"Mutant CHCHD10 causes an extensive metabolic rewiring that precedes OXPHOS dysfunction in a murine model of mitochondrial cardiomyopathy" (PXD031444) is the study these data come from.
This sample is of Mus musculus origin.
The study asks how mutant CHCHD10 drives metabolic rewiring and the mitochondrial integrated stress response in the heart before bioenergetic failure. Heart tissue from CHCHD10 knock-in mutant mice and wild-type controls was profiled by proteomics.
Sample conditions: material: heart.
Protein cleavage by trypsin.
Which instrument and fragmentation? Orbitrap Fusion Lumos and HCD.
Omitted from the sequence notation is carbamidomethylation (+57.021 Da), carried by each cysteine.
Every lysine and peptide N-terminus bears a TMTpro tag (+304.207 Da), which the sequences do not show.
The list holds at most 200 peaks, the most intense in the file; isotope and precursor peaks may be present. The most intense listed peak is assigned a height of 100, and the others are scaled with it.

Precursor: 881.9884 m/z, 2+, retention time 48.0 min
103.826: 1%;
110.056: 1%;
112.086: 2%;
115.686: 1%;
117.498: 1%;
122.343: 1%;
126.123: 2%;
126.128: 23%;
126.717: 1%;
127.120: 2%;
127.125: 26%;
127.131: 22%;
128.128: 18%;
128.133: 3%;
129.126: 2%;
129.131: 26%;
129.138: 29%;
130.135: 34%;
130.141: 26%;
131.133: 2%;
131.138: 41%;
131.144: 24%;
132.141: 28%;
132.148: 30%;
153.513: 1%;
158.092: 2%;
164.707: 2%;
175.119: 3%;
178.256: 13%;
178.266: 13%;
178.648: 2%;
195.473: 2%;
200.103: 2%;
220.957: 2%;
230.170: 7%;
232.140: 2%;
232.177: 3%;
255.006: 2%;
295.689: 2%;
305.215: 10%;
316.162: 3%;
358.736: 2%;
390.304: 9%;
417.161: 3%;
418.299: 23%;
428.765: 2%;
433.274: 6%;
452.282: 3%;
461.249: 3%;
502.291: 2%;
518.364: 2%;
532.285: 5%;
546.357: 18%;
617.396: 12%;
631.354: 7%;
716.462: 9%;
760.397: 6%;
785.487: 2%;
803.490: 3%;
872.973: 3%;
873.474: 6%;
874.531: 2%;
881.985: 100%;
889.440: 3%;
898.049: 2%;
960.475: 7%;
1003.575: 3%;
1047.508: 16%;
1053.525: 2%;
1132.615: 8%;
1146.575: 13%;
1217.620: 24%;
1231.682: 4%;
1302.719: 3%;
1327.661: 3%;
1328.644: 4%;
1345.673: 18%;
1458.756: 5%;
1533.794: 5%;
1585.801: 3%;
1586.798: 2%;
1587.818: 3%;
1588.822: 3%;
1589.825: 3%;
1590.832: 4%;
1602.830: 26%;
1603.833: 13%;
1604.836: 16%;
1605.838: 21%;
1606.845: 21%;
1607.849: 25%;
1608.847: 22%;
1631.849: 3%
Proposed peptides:
* LQAVSAEEVAQTGR | 99%
Mods: only the fixed ones | Molecular formula: C68[13C]7H128N20[15N]2O26 | Theoretical neutral mass: 1761.9546 Da | Cleavages seen: 12 of 13 | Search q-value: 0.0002 | Source protein: L-threonine aldolase (Tha1, Q6XPS7) | Observed mass: 1761.962 Da | Stretches of unproven order: Q11-T12
Fragment assignments:
175.119,y1 +R
232.140,y2 +G
461.249,y4 +QT
532.285,y5 +A
631.354,y6 +V
760.397,y7 +E
889.440,y8 +E
960.475,y9 +A
1047.508,y10 +S
1146.575,y11 +V
1217.620,y12 +A
1345.673,y13 +Q
418.299,b1 +L
546.357,b2 +Q
617.396,b3 +A
716.462,b4 +V
803.490,b5 +S
874.531,b6 +A
1003.575,b7 +E
1132.615,b8 +E
1231.682,b9 +V
1302.719,b10 +A
158.092,y1-NH3
316.162,y3-NH3
1327.661,y13-H2O
1328.644,y13-NH3
785.487,b5-H2O
390.304,a1
518.364,a2
872.973,parent-H2O++
873.474,parent-NH3++
881.985,parent++
200.103,int. QA
417.161,int. SAEE
112.086,R-NH3 immonium
305.215,intact tag
126.123,reporter ion
126.128,reporter ion
127.120,reporter ion
127.125,reporter ion
127.131,reporter ion
128.128,reporter ion
128.133,reporter ion
129.126,reporter ion
129.131,reporter ion
129.138,reporter ion
130.135,reporter ion
130.141,reporter ion
131.133,reporter ion
131.138,reporter ion
131.144,reporter ion
132.141,reporter ion
132.148,reporter ion